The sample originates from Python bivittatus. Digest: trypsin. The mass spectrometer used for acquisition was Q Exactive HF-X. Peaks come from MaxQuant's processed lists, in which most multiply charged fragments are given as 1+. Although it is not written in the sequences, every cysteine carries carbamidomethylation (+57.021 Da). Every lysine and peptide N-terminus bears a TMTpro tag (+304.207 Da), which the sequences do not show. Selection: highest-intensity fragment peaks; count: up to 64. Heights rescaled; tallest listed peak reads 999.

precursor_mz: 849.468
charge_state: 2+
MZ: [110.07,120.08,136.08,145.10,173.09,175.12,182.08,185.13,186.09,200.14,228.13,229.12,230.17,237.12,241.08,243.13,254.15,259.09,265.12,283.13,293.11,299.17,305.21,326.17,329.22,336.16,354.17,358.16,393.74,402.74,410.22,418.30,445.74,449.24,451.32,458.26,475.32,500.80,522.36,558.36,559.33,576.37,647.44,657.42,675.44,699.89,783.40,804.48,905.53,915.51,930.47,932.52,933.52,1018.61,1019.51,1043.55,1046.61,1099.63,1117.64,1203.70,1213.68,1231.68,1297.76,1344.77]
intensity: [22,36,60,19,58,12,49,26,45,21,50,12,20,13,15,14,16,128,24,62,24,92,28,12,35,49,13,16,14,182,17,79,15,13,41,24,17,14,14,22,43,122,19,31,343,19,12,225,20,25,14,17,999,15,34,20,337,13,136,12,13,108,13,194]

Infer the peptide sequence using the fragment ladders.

Precursor at m/z 849.468 and 2+, hence neutral mass 1696.921 Da.

Reading from the C-terminal end, the y series starts at water plus a proton (19.018):
y1 182.08: +163.06 = Y
y2 283.13: +101.05 = T
y3 354.17: +71.04 = A
Final y -> MH+: 1343.76 = a gap that this step does not resolve

Reading the b ions from the N-terminus, with a proton (1.007) as the start:
b1 418.30: +417.29 = L/I with the terminal +304.21
b2 475.32: +57.02 = G
b3 576.37: +101.05 = T
b4 675.44: +99.07 = V
b5 804.48: +129.04 = E
b6 933.52: +129.04 = E
b7 1046.61: +113.09 = L/I
b8 1117.64: +71.03 = A
b9 1231.68: +114.04 = N
b10 1344.77: +113.09 = L/I
End of the b ladder to MH+ - H2O: 335.15 = a gap that this step does not resolve

The spectrum is assigned to LGTVEELANLATY, calculated mass 1696.921 Da. The steps do not tell L from I, so the letters chosen there are not shown by the ladders.

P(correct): 0.99
Ion assignments:
136.08 → imm(Y)
145.10 → internal-AT-CO
173.09 → internal-AT
182.08 → y1
185.13 → internal-LA
186.09 → internal-AN
200.14 → internal-NL-CO
228.13 → internal-NL
229.12 → internal-VE
241.08 → internal-EE-H2O
243.13 → internal-EL
259.09 → internal-EE
265.12 → y2-H2O
283.13 → y2
299.17 → internal-LAN
305.21 → cleaved tag
336.16 → y3-H2O
354.17 → y3
358.16 → internal-VEE
418.30 → b1
449.24 → y4-H2O
475.32 → b2
558.36 → b3-H2O
576.37 → b3
647.44 → a4
657.42 → b4-H2O
675.44 → b4
804.48 → b5
905.53 → a6
915.51 → b6-H2O
933.52 → b6
1018.61 → a7
1046.61 → b7
1099.63 → b8-H2O
1117.64 → b8
1203.70 → a9
1213.68 → b9-H2O
1231.68 → b9
1344.77 → b10